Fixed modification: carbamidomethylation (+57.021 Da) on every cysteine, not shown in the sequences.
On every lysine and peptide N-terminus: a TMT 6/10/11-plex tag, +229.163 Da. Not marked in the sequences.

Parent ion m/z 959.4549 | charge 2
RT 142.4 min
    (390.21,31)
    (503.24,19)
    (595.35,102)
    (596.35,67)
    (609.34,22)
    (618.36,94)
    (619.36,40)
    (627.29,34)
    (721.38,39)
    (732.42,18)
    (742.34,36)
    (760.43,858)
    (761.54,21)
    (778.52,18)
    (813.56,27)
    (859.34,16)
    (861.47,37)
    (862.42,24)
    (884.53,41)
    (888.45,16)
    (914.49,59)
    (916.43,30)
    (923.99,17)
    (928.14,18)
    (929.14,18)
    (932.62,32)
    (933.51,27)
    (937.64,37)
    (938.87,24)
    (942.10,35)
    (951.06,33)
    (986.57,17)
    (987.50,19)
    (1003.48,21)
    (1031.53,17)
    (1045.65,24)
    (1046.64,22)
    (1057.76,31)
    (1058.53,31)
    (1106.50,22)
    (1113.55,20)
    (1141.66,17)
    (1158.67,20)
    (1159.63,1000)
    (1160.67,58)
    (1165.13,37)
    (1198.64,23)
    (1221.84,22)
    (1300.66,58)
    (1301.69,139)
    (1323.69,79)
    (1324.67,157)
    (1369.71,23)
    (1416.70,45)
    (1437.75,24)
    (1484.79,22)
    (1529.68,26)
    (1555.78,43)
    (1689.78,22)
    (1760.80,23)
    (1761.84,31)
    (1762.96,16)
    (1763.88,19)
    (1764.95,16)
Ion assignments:
mz,ion
390.21,b1
595.35,y4
618.36,b3
619.36,b3 isotope
732.42,b4
861.47,b5
862.42,b5 isotope
914.49,b6-H2O
932.62,b6
1045.65,b7
1300.66,y10
1323.69,b9
Top hit: CIDNEALYDICFR
Certainty: probable, 90%
PTMs: only the fixed ones | Monoisotopic mass: 1916.8964 Da | Matched intensity: 15% | Cleavages seen: 7 of 12 | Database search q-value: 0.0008 | Precursor neutral mass: 1916.895 Da | Termini: one end was not made by the enzyme | Order taken from the database: I2-D3, Y8-D9, I10-R13

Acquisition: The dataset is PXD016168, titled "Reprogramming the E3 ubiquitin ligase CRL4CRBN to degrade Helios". The sample originates from Homo sapiens. The sample: run type: fraction series; strain: Jurkat; material: cells; health: T-cell acute lymphoblastic leukemia cell line; time: 4 hours; tmt channels: vehicle (DMSO) x3, ALV1 1 µM, ALV2 1 µM; fraction: 23. The sample was digested using trypsin. Precursors were fragmented using CID; instrument: Orbitrap Fusion Lumos. Fragments were measured at unit resolution, so match them within 0.5 m/z.